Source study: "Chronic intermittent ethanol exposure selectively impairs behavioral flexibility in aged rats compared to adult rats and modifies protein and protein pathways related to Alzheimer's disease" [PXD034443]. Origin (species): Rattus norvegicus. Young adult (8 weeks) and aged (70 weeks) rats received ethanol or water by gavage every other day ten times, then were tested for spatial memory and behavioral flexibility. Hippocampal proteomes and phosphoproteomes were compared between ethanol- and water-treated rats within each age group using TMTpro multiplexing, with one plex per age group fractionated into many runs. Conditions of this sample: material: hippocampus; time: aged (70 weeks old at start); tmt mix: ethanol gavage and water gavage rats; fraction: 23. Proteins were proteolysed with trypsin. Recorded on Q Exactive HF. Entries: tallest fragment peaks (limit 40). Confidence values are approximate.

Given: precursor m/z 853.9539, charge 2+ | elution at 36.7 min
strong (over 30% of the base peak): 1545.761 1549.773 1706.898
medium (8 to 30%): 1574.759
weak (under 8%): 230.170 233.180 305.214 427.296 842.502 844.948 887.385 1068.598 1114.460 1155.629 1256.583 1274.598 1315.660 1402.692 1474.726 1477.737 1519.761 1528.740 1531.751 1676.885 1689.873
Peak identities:
1068.598: y6
1155.629: y7
1315.660: y8
887.385: b5
1256.583: b8
844.948: p-18^2+
1706.898: p
305.214: cleaved tag
Likeliest peptide: (tmtpro)-SC(cam)SPELQQK(tmtpro) with a sodium ion in place of a proton (+21.982 Da); the site is not settled (tentative)